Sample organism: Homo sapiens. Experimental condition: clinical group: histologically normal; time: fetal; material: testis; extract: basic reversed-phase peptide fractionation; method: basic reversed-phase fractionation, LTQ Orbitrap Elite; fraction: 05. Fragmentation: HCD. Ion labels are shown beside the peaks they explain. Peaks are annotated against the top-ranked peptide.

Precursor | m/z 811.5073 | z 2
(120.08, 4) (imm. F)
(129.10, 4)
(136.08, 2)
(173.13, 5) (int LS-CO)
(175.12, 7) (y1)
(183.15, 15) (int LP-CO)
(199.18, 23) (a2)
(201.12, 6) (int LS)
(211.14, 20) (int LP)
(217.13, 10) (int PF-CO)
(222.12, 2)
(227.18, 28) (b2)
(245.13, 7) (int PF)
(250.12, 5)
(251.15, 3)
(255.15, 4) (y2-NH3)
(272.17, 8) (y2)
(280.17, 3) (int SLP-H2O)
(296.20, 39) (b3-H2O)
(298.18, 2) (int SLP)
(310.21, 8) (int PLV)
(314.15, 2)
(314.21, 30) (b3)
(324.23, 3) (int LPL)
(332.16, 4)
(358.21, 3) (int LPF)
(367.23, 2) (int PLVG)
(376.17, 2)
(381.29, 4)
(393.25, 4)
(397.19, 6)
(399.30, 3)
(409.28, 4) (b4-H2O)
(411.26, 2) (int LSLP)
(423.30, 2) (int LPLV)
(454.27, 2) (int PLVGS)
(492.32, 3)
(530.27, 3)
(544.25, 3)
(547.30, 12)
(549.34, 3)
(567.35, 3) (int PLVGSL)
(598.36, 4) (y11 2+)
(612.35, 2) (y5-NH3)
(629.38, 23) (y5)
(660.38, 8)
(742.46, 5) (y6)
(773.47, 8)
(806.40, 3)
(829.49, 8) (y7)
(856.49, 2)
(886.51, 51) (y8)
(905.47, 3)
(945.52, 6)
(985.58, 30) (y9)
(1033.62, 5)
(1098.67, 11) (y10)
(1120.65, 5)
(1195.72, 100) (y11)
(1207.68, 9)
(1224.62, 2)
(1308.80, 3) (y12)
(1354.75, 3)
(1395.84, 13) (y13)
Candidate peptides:
1. LLSLPLVGSLPFLPR, 0.99
Formula: C79H132N18O18 | Calculated monoisotopic mass: 1620.9967 Da | Intensity explained: 81% | Species: Homo sapiens | Measured neutral mass: 1621.000 Da